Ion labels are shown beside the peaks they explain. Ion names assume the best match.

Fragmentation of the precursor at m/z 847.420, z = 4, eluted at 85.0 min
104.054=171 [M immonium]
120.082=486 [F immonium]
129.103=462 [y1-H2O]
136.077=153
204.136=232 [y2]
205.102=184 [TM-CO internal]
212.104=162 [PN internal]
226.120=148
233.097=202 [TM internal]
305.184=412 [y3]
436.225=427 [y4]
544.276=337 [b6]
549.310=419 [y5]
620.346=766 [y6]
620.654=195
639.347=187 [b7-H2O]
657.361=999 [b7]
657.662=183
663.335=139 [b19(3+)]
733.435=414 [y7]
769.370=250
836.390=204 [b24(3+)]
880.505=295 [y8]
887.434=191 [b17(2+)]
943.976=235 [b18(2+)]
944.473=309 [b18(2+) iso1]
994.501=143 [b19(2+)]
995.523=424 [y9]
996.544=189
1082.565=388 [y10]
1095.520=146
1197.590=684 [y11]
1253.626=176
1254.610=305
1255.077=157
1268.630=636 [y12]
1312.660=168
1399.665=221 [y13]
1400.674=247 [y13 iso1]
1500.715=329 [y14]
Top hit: N[Deamidated]GKGSVLPNSDKKADC[Carbamidomethyl]TITMADSDFLALMTGK
How sure: 99%
Mods: deamidation on N1 and carbamidomethylation on C16; Formula: C142H236N38O51S3; Monoisotopic mass: 3385.6204 Da; Species: Homo sapiens; Measured neutral mass: 3385.651 Da; Order not fixed by the main ion series: N1-V6, P8-T17, G31-K32

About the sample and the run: In terms of species, the sample is from Homo sapiens. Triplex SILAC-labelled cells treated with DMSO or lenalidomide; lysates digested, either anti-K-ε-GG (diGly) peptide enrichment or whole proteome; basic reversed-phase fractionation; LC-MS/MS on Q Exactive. Conditions of this sample: extract: whole proteome; method: triplex SILAC (light/medium/heavy), basic reversed-phase fractionation, Q Exactive; silac mix: light DMSO, medium lenalidomide 1 uM, heavy lenalidomide 10 uM; fraction: 17. Digested with trypsin. Precursor fragmentation: HCD.